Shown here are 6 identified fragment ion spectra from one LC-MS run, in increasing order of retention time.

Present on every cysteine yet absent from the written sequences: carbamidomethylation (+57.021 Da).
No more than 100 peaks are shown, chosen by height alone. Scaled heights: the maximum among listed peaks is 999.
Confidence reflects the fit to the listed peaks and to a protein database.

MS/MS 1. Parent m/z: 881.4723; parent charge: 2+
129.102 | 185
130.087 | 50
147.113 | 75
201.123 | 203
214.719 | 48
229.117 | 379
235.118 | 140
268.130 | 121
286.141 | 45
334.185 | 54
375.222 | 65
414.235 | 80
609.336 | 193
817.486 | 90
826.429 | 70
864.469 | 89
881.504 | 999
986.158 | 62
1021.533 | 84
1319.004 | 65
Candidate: VEVPSTKPSEVPHVEK
How sure: very likely, 90%
PTMs: none; Error: -0.5 ppm; Taxon: Chlamydomonas reinhardtii
Peak identities:
229.117 b2
201.123 a2
609.336 y5
129.102 y1-H2O
235.118 int(PH)
268.130 int(PST-H2O)
1021.533 y9
414.235 int(PSTK)
147.113 y1
375.222 y3
334.185 int(VPH)
130.087 y1-NH3
286.141 int(PST)

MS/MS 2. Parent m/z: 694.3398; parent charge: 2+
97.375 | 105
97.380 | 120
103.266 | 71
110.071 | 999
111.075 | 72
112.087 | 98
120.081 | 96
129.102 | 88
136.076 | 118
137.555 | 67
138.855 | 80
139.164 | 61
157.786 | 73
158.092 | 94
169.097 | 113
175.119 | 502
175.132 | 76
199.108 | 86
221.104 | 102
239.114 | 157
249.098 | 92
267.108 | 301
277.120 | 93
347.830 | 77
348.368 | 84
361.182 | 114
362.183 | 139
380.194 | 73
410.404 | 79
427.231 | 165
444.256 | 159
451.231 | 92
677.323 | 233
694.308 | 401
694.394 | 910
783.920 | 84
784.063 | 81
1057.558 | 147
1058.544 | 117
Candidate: HEIM(ox)IAPEFER
How sure: near certain, 99%
PTMs: oxidation on M4; Error: +3.5 ppm; Taxon: Chlamydomonas reinhardtii
Peak identities:
110.071 imm(H)
175.119 y1
267.108 b2
677.323 y5
239.114 a2
362.183 b3-H2O
169.097 int(AP)
112.087 imm(R-NH3)
120.081 imm(F)
158.092 y1-NH3
277.120 int(EF)
249.098 b2-H2O
451.231 y3
380.194 b3
111.075 imm(H) 13C

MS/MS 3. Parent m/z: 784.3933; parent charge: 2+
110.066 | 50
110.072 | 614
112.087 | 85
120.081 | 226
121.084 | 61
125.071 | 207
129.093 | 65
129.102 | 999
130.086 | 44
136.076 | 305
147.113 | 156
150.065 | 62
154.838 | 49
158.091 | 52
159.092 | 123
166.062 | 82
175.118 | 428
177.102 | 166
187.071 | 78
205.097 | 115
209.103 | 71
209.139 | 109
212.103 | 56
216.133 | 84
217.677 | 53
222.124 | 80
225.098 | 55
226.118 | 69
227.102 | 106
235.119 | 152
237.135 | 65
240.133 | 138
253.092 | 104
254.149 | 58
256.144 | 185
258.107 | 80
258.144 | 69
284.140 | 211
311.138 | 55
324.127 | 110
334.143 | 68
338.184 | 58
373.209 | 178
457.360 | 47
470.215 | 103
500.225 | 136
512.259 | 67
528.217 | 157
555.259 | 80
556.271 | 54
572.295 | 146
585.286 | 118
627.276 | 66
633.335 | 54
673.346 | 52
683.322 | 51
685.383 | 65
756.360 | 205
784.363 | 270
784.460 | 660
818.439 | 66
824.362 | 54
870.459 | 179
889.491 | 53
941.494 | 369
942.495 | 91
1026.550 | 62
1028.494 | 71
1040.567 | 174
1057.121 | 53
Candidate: GFADHVAANLPHYR
How sure: near certain, 99%
PTMs: none; Error: +1.8 ppm; Taxon: Chlamydomonas reinhardtii
Peak identities:
110.072 imm(H)
175.118 y1
941.494 y8
136.076 imm(Y)
120.081 imm(F)
870.459 y7
1040.567 y9
177.102 a2
528.217 b5
572.295 y4
500.225 a5
205.097 b2
942.495 y8 13C
112.087 imm(R-NH3)
555.259 y4-NH3
334.143 int(FAD)
685.383 y5
121.084 imm(F) 13C
338.184 y2
673.346 y12-H2O++
158.091 y1-NH3

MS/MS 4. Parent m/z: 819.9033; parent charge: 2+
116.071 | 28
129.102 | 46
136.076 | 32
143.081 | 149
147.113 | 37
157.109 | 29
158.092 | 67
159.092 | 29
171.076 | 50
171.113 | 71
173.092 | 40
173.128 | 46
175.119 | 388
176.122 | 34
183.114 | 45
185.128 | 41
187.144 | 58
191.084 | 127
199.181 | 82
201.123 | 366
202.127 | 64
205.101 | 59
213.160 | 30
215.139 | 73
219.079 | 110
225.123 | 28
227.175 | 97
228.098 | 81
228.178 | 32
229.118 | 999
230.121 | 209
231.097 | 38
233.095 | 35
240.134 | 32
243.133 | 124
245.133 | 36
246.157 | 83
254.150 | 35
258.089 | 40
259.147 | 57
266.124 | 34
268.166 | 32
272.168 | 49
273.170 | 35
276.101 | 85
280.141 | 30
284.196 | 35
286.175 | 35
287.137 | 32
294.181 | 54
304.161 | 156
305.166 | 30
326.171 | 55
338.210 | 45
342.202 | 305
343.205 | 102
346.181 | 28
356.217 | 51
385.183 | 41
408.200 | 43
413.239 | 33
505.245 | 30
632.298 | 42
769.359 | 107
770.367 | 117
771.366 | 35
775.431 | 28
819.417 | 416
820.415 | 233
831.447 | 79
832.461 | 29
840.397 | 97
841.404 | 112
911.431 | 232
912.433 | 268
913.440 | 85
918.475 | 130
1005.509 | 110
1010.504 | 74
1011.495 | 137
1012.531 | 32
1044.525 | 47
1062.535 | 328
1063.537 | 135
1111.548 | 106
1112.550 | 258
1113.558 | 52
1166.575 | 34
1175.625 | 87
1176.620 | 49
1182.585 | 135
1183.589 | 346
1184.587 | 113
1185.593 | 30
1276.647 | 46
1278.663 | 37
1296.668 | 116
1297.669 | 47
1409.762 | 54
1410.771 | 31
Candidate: SMGSTLGSSGGGAMLVAR
How sure: near certain, 99%
PTMs: none; Error: +3.4 ppm
Peak identities:
175.119 y1
1062.535 y12
1063.537 y12 13C
918.475 y10
191.084 a2
1005.509 y11
219.079 b2
1175.625 y13
276.101 b3
246.157 y2
831.447 y9
158.092 y1-NH3
1176.620 y13 13C
1044.525 y12-H2O
1276.647 y14
258.089 b3-H2O
284.196 int(LVA)
176.122 y1 13C
157.109 y1-H2O

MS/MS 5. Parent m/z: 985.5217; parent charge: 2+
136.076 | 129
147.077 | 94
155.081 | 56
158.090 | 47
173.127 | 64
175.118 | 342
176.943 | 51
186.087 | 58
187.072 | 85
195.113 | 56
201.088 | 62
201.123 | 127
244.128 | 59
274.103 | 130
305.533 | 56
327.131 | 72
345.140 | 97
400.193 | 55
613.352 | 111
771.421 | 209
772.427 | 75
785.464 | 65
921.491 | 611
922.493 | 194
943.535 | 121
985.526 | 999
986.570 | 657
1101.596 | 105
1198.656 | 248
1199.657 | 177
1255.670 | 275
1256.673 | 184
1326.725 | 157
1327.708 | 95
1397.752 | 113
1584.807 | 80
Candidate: VSISGEAAGPGTSAGGAAAGLLR
How sure: very likely, 90%
PTMs: none; Error: +3.0 ppm; Taxon: Chlamydomonas reinhardtii
Peak identities:
985.526 precursor++
175.118 y1
1255.670 y15
1198.656 y14
1256.673 y15 13C
1199.657 y14 13C
1326.725 y16
274.103 int(SGE)
943.535 y11
1397.752 y17
1101.596 y13
345.140 int(SGEA)
785.464 y9
186.087 int(AGG)
158.090 y1-NH3

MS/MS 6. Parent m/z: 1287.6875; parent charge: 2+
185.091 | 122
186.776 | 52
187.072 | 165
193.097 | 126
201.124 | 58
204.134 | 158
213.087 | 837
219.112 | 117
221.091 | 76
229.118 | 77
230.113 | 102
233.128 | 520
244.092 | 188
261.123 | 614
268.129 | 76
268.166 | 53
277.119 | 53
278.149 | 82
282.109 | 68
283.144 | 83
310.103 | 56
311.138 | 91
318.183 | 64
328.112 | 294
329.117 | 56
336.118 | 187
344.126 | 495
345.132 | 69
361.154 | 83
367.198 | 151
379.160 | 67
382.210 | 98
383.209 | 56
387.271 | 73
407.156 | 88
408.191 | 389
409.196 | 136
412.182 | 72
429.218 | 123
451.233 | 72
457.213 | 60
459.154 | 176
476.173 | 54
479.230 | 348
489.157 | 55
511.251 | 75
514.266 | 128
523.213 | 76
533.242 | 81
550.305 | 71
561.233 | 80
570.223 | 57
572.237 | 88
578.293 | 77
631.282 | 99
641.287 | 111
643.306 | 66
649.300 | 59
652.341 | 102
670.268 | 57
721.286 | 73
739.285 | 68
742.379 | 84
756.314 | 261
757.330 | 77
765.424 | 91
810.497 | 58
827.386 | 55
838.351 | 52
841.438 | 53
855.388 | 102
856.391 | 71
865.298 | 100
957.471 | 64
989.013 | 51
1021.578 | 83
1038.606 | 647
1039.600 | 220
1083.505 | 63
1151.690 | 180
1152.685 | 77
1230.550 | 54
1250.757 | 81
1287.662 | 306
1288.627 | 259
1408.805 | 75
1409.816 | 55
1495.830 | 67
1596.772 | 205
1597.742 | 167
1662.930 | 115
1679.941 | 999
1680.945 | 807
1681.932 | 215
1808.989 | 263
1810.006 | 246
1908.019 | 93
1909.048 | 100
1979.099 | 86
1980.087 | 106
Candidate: STPYFAVEPSSGTVLPGGNVQVLVR
How sure: very likely, 90%
PTMs: none; Error: +4.5 ppm; Taxon: Chlamydomonas reinhardtii
Peak identities:
1679.941 y17
1680.945 y17 13C
1038.606 y10
408.191 int(PYF)
479.230 int(PYFA)
1808.989 y18
1810.006 y18 13C
1151.690 y11
409.196 int(PYF) 13C
1662.930 y17-NH3
1980.087 y20 13C
1908.019 y19
1979.099 y20
1021.578 y10-NH3
1250.757 y12
1152.685 y11 13C
578.293 int(PYFAV)
268.129 b3-H2O
1408.805 y14
387.271 y3
1495.830 y15
318.183 int(FAV)
649.300 b6-H2O
810.497 y7-NH3
1409.816 y14 13C
268.166 int(LPG)
Probable second peptide in the scan: DAGYDPDMIPGINSGDDVVEFYGK [z=2] - b2 187.072, y2 204.134, b3 244.092, y3 367.198, b4 407.156, y4 514.266, y5 643.306, y6 742.379, y7 841.438, b8 865.298

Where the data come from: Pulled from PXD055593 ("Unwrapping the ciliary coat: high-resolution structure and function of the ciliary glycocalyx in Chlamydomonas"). The sample derives from Chlamydomonas reinhardtii. The study characterises the ciliary glycocalyx of Chlamydomonas reinhardtii, whose main component is the mucin-like glycoprotein FMG1B, using cryo-EM, cryo-ET and proteomics, and compares wild type with fmg1b and fmg1a-fmg1b mutants. The runs deposited here are in-source CID LC-MS/MS analyses of isolated cilia from the wild-type strain, used to identify N-glycosites of FMG1B. The sample: strain: M32; genotype: wild type; material: isolated cilia. Digest: trypsin. Instrument = Q Exactive HF; fragmentation = HCD.